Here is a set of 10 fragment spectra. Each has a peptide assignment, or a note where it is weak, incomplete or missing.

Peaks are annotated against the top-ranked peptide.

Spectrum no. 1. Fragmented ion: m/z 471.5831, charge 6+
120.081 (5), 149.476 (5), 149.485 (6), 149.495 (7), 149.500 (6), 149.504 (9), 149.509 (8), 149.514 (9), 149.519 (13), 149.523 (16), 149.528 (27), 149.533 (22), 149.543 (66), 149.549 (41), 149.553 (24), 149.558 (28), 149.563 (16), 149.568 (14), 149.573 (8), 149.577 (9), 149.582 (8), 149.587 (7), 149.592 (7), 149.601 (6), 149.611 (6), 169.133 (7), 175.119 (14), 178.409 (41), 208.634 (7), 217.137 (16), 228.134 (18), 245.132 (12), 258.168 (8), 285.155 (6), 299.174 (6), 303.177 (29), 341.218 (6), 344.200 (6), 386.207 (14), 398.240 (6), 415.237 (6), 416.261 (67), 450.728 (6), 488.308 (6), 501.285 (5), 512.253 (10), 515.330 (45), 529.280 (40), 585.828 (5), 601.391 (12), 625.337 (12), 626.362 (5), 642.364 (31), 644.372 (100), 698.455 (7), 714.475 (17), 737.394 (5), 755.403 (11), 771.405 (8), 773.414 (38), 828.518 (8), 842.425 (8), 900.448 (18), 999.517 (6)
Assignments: nothing assigned
Proposed sequence: no reliable match

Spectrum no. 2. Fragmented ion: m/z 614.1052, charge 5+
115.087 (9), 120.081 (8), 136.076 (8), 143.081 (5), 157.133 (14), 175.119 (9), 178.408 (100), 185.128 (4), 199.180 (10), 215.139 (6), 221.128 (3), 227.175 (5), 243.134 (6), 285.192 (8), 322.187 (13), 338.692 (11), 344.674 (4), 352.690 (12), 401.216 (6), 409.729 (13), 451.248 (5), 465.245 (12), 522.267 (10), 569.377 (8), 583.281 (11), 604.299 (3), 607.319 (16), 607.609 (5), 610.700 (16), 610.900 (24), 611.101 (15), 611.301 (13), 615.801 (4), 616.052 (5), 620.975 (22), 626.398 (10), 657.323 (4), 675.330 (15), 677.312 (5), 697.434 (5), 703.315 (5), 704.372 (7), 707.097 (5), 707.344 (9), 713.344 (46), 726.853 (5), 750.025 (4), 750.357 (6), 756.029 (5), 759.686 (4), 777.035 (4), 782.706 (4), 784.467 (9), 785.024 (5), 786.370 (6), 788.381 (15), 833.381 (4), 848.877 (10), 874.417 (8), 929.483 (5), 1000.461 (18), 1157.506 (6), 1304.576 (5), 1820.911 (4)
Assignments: [(136.08, "imm(Y)"), (157.13, "int IA-28"), (175.12, "y1"), (185.13, "int IA"), (199.18, "int IL-28"), (215.14, "a2"), (227.18, "int IL"), (243.13, "b2"), (285.19, "y5^2"), (352.69, "b7^2"), (401.22, "b8^2"), (465.25, "b9^2"), (522.27, "b10^2"), (569.38, "y5"), (583.28, "y17^3"), (607.32, "b6"), (610.70, "p-17^5"), (610.90, "p-17^5 13C"), (611.10, "p-17^5 13C2"), (611.30, "p-17^5 13C3"), (620.98, "y18^3"), (626.40, "y6"), (675.33, "y19^3"), (697.43, "y7"), (704.37, "b7"), (713.34, "y20^3"), (726.85, "y14^2"), (756.03, "y21^3"), (784.47, "y8"), (786.37, "y15-18^2"), (788.38, "y22^3"), (833.38, "b24^3"), (874.42, "y17^2"), (929.48, "b9")]
Proposed sequence: LEIHGGPPQNYIASHTAEESLSAGPAILR plus a calcium ion in place of two protons (+37.947 Da), site not determined
Probability: 0.90

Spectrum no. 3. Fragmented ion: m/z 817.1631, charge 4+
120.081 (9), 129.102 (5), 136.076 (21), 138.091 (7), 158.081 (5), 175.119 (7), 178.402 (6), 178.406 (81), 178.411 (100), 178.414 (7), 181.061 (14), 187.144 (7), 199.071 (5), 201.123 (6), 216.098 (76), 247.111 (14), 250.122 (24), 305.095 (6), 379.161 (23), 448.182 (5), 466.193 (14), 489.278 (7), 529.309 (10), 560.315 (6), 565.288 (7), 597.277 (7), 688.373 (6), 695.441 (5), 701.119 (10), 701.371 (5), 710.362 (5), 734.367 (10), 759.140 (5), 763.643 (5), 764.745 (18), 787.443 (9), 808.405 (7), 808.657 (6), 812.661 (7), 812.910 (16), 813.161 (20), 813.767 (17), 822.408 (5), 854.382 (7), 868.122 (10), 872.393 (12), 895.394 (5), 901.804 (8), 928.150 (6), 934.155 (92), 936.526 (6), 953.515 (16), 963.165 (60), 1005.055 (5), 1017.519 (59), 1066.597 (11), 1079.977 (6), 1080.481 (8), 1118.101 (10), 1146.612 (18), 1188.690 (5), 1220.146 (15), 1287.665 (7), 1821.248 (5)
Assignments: [(120.08, "imm(F)"), (136.08, "imm(Y)"), (175.12, "y1"), (199.07, "b2-17"), (201.12, "int LS"), (216.10, "b2"), (379.16, "b3"), (448.18, "b4-18"), (466.19, "b4"), (529.31, "y5"), (764.75, "y22^3"), (787.44, "y15^2"), (812.66, "p-18^4"), (812.91, "p-17^4"), (813.16, "p-17^4 13C"), (813.77, "y23^3"), (868.12, "y24^3"), (901.80, "y25^3"), (934.16, "y26^3"), (936.53, "y18^2"), (953.52, "y9"), (963.17, "y27^3"), (1005.06, "y19^2"), (1017.52, "y28^3"), (1066.60, "y10"), (1118.10, "y21^2"), (1146.61, "y22^2"), (1220.15, "y23^2")]
Proposed sequence: SQYSPTYFGPEHAQVLSGHLLHSSLPGLSR
Probability: 0.99
PTMs: none | Precursor mass error: -2.5 ppm | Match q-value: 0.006

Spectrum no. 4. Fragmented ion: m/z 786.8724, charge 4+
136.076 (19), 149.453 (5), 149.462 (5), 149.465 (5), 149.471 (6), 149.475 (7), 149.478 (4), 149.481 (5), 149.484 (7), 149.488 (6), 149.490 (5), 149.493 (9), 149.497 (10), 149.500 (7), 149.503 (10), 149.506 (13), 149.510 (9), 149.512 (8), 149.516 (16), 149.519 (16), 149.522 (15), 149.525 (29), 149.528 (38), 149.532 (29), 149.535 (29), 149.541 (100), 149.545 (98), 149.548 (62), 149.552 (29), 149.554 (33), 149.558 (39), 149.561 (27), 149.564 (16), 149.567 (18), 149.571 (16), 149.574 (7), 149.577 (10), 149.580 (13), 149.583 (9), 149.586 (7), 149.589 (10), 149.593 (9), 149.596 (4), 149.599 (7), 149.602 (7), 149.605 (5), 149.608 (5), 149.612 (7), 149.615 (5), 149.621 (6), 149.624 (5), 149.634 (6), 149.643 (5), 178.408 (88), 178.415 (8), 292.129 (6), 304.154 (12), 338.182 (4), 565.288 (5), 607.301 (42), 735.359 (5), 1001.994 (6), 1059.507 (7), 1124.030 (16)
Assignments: [(136.08, "imm(Y)"), (304.15, "y5^2"), (338.18, "b3"), (607.30, "y5"), (735.36, "y6"), (1001.99, "b17^2"), (1059.51, "b18^2"), (1124.03, "b19^2")]
Proposed sequence: SIHPM(+15.99)DGSLLVWHVDWLDEYQPGMFR
Probability: 0.35
Could also be: SIHPMDGSLLVW(+15.99)HVDWLDEYQPGMFR (prob. 0.10); SIHPMDGSLLVWHVDW(+15.99)LDEYQPGMFR (prob. 0.10); anything else (prob. 0.45)
Localization is not certain.

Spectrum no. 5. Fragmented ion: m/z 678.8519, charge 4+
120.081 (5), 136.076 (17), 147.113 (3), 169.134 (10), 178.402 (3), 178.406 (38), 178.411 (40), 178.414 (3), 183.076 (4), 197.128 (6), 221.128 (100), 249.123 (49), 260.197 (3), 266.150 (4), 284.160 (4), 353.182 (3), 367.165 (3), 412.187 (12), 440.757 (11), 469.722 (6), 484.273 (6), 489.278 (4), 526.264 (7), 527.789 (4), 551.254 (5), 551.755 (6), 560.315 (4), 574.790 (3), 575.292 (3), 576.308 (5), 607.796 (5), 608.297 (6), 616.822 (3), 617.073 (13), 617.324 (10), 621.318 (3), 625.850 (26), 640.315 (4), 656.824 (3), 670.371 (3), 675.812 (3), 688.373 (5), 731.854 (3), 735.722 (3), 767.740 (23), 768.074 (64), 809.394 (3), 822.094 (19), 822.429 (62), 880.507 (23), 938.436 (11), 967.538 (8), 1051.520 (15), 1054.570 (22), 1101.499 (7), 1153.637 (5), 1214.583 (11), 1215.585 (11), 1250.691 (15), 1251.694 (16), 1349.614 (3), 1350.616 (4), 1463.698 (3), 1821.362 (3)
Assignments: [(120.08, "imm(F)"), (136.08, "imm(Y)"), (147.11, "y1"), (169.13, "int PV-28"), (197.13, "int PV"), (221.13, "a2"), (249.12, "b2"), (260.20, "y2"), (266.15, "int PVS-18"), (284.16, "int PVS"), (412.19, "b3"), (440.76, "y8^2"), (484.27, "y9^2"), (527.79, "y10^2"), (616.82, "y23^4"), (621.32, "int PLCHAV"), (625.85, "y12^2"), (670.37, "y6"), (731.85, "b13^2"), (767.74, "y22^3"), (822.09, "y23^3"), (880.51, "y8"), (967.54, "y9"), (1054.57, "y10"), (1153.64, "y11"), (1250.69, "y12"), (1251.69, "y12 13C"), (1349.61, "b12"), (1350.62, "b12 13C")]
Proposed sequence: TFYPFAGHDLAELPVSSPLCHAVLK
Probability: 0.90
PTMs: none | Precursor mass error: +0.1 ppm

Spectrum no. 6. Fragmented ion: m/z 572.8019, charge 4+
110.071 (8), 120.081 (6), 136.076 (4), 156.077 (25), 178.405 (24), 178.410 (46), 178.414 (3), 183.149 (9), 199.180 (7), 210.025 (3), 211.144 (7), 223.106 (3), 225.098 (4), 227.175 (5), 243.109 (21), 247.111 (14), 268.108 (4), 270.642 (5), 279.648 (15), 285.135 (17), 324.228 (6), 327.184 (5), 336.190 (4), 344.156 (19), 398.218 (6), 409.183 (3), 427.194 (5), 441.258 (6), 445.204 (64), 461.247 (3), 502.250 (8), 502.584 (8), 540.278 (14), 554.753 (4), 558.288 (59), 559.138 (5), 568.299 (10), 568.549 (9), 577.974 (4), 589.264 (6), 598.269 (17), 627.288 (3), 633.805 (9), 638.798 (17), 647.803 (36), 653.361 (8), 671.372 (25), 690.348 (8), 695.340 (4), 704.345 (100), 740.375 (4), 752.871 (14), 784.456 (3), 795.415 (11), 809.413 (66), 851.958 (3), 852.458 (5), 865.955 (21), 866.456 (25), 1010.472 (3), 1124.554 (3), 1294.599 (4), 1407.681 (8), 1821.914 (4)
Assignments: [(110.07, "imm(H)"), (120.08, "imm(F)"), (156.08, "y1"), (183.15, "int LP-28"), (199.18, "int LL-28"), (211.14, "int LP"), (223.11, "y4^2"), (225.10, "y2-18"), (227.18, "int LL"), (243.11, "y2"), (270.64, "y5-18^2"), (279.65, "y5^2"), (285.14, "b2"), (324.23, "int LPL"), (327.18, "y6-18^2"), (336.19, "y6^2"), (344.16, "y3"), (398.22, "b3"), (427.19, "y4-18"), (441.26, "y8^2"), (445.20, "y4"), (502.25, "b13^3"), (502.58, "b13^3 13C"), (540.28, "y5-18"), (554.75, "b9^2"), (558.29, "y5"), (568.30, "p-18^4"), (568.55, "p-17^4"), (589.26, "b10-18^2"), (598.27, "b10^2"), (627.29, "b5"), (638.80, "b11-18^2"), (647.80, "b11^2"), (653.36, "y6-18"), (671.37, "y6"), (695.34, "b12-18^2"), (704.35, "b12^2"), (740.38, "b6"), (752.87, "b13^2"), (784.46, "y7"), (809.41, "b14^2"), (865.96, "b15^2"), (866.46, "b15^2 13C"), (1294.60, "b11"), (1407.68, "b12")]
Proposed sequence: FHLNDLAC(+57.02)HSVLPLLLTTSH
Probability: 0.99
PTMs: carbamidomethylation on C8 | Precursor mass error: +0.1 ppm | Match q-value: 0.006

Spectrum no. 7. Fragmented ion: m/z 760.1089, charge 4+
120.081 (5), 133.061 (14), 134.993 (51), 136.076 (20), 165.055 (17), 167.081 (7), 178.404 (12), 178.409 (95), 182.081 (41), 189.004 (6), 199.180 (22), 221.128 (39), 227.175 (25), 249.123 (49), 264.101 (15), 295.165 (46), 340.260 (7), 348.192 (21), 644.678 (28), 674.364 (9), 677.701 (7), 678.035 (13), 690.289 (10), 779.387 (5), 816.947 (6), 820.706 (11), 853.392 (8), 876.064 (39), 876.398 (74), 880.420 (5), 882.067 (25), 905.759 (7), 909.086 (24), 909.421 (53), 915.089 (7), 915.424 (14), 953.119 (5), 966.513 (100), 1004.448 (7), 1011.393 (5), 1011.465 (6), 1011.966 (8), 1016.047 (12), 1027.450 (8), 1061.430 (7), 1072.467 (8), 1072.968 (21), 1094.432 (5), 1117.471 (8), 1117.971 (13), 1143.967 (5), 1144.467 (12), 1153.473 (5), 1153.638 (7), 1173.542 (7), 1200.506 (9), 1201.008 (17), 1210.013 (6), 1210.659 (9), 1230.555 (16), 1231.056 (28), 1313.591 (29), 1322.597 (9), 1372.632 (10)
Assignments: [(120.08, "imm(F)"), (136.08, "imm(Y)"), (182.08, "y1"), (199.18, "a2"), (227.18, "b2"), (295.17, "y2"), (340.26, "b3"), (779.39, "b14^2"), (820.71, "b21^3"), (882.07, "b23^3"), (915.09, "b24^3"), (915.42, "b24^3 13C"), (1230.56, "b21^2"), (1231.06, "b21^2 13C"), (1313.59, "b23-18^2"), (1322.60, "b23^2")]
Proposed sequence: ILIVDWDVHHGNGTQHMFEDDPSVLY
Probability: 0.90
PTMs: none | Precursor mass error: -0.4 ppm | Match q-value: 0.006

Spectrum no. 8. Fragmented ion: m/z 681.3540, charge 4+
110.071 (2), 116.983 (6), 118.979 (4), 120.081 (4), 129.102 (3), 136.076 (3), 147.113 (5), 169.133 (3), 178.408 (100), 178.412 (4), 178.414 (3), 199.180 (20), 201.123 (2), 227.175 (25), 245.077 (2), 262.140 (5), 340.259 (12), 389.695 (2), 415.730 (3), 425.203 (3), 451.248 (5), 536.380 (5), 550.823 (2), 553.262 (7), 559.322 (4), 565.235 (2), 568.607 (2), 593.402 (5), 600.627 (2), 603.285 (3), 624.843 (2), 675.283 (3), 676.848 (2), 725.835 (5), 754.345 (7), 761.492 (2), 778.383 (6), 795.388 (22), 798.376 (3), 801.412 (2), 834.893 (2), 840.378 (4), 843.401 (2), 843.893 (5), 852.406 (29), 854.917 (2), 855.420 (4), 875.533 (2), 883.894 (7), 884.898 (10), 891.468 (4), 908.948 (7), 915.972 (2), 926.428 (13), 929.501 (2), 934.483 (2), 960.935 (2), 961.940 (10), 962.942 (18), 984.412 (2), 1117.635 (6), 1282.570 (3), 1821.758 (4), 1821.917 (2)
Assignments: [(110.07, "imm(H)"), (120.08, "imm(F)"), (129.10, "y1-18"), (147.11, "y1"), (415.73, "b7^2"), (451.25, "b8^2"), (676.85, "p-18^4"), (798.38, "y14^2"), (801.41, "y7"), (854.92, "y15^2"), (855.42, "y15^2 13C"), (1821.92, "y16")]
Proposed sequence: LTHDILHAIINFDSPPHPDIQSNK
Probability: 0.90
PTMs: none | Precursor mass error: -0.2 ppm

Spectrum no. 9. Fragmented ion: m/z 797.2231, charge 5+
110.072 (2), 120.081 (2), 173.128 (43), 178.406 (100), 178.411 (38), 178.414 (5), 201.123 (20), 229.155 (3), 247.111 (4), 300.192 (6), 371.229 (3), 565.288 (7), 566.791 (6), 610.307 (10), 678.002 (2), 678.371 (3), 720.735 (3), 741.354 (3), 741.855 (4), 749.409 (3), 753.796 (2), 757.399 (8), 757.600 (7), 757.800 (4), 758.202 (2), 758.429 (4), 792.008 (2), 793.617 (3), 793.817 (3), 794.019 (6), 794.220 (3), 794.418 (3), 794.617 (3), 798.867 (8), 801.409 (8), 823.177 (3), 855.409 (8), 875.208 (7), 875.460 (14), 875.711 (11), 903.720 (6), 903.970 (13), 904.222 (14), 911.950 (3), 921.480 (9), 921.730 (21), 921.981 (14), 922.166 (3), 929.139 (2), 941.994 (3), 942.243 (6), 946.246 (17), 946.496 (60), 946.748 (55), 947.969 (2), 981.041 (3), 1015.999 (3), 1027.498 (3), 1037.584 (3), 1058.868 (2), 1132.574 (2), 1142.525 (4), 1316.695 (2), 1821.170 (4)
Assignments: [(110.07, "imm(H)"), (120.08, "imm(F)"), (173.13, "a2"), (201.12, "b2"), (300.19, "b3"), (371.23, "b4"), (566.79, "y10^2"), (610.31, "y11^2"), (720.74, "b20^3"), (741.35, "y13^2"), (741.86, "y13^2 13C"), (758.43, "b21^3"), (793.62, "p-18^5"), (793.82, "p-17^5"), (794.02, "p-17^5 13C"), (794.22, "p-17^5 13C2"), (794.42, "p-17^5 13C3"), (798.87, "y14^2"), (801.41, "y7"), (855.41, "y15^2"), (911.95, "y16^2"), (1016.00, "y18^2"), (1058.87, "y28^3"), (1132.57, "y10")]
Proposed sequence: TVVANPLLHLSNLTHDILHAIIN(+0.98)FDSPPHPDIQSNK
Probability: 0.90
PTMs: deamidation on N23 | Precursor mass error: +1.1 ppm | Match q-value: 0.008

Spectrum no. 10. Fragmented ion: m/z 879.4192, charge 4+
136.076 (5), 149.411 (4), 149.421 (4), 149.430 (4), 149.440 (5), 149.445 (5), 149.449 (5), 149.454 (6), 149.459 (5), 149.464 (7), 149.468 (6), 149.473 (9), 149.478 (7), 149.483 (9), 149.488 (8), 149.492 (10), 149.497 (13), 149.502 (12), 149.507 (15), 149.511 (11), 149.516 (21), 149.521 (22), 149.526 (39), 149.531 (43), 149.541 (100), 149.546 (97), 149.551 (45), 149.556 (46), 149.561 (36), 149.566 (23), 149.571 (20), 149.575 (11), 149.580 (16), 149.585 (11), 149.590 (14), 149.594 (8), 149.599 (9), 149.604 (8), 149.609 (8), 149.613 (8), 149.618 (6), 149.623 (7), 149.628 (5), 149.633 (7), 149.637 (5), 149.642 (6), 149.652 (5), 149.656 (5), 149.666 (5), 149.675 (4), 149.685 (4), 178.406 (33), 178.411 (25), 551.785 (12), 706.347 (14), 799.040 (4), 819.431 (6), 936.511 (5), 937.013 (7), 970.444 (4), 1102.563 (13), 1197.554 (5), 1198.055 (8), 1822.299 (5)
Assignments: [(136.08, "imm(Y)"), (551.79, "y10^2"), (706.35, "y7"), (819.43, "y8"), (970.44, "b19-18^2"), (1102.56, "y10"), (1198.06, "b23-18^2")]
Proposed sequence: DDLTAVQGTTPYTHSN(+0.98)PGTPINMPWLGSTQTGR
Probability: 0.20
Could also be: DDLTAVQGTTPYTHSNPGTPIN(+0.98)MPWLGSTQTGR (prob. 0.20); DDLTAVQ(+0.98)GTTPYTHSNPGTPINMPWLGSTQTGR (prob. 0.15); anything else (prob. 0.45)
Localization is not certain.

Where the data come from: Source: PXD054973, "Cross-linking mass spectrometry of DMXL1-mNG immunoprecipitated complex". This one is from Homo sapiens. Cross-linking mass spectrometry was used to capture protein interactions within the DMXL1 complex, which relates to V-ATPase. DMXL1 tagged with mNeonGreen was affinity-purified from U2OS cells and the immune complexes were cross-linked on beads with DSSO. Anti-mNG nanobody bead immunoprecipitation, on-bead DSSO cross-linking, LysC/trypsin digestion, SCX fractionation into 11 pooled fractions plus unfractionated; C18 90-min gradient, Orbitrap Fusion Lumos with FAIMS Pro, stepped HCD MS2. Experimental condition: strain: U2OS; material: cells; genotype: DMXL1-mNeonGreen tagged; extract: anti-mNeonGreen immunoprecipitate, DSSO cross-linked peptides. The enzyme used for digestion was trypsin. Note that the data were acquired on Orbitrap Fusion Lumos with HCD fragmentation.